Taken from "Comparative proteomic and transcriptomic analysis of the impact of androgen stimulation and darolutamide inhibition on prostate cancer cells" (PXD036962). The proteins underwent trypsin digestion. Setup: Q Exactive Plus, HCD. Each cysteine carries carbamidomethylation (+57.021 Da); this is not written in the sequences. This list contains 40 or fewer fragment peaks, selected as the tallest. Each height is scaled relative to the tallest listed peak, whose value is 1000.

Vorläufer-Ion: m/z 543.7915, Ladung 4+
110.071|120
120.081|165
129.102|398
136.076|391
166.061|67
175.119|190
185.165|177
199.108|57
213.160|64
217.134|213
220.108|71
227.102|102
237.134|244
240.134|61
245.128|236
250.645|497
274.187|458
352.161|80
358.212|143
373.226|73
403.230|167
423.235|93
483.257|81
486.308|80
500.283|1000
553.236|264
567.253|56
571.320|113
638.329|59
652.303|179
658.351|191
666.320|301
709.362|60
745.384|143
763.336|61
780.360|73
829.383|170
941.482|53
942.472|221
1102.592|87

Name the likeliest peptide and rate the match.
VHDSNIYIKPFLSSAPEVR
Certainty: 99%

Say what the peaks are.
175.119 [y1]; 274.187 [y2]; 403.230 [y3]; 500.283 [y4]; 250.645 [y4^2]; 571.320 [y5]; 658.351 [y6]; 745.384 [y7]; 1102.592 [y10]; 237.134 [b2]; 352.161 [b3]; 553.236 [b5]; 666.320 [b6]; 829.383 [b7]; 942.472 [b8]; 483.257 [y4-NH3]; 638.329 [a6]; 199.108 [int. PE-CO]; 217.134 [int. PF-CO]; 227.102 [int. PE]; 245.128 [int. PF]; 358.212 [int. PFL]; 373.226 [int. KPF]; 486.308 [int. IKPF]; 110.071 [imm H]; 120.081 [imm F]; 136.076 [imm Y]

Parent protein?
Protein phosphatase 1H (PPM1H, Q9ULR3), residues 399 to 417.

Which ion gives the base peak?
m/z 500.283 represents y4, namely the last 4 residues (PEVR), charge 1+.